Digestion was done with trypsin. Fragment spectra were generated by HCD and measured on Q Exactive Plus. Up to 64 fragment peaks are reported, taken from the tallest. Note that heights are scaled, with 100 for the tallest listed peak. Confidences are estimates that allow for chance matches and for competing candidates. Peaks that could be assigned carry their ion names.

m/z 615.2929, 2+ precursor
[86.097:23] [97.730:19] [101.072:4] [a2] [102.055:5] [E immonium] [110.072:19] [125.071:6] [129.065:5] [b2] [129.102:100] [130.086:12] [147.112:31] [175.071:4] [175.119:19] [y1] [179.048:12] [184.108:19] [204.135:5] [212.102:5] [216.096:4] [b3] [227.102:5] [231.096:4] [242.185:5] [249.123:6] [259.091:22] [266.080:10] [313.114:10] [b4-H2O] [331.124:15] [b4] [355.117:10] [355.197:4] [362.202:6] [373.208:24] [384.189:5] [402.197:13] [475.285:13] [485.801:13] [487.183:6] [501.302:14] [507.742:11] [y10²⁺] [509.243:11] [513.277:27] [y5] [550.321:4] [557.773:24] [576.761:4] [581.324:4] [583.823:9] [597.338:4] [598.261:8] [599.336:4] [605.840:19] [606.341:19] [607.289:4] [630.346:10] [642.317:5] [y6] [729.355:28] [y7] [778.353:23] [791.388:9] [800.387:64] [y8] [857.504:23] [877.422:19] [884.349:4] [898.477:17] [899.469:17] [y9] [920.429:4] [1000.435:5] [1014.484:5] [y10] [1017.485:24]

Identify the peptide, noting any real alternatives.
AGSDVASEGPSPR (0.99)
Probable co-eluting peptide: EEIKVEKPEK (2+, m/z 614.84): y1 147.112, b2 259.091, y3 373.208, y4 501.302, b5 599.336, y5 630.346, y7 857.504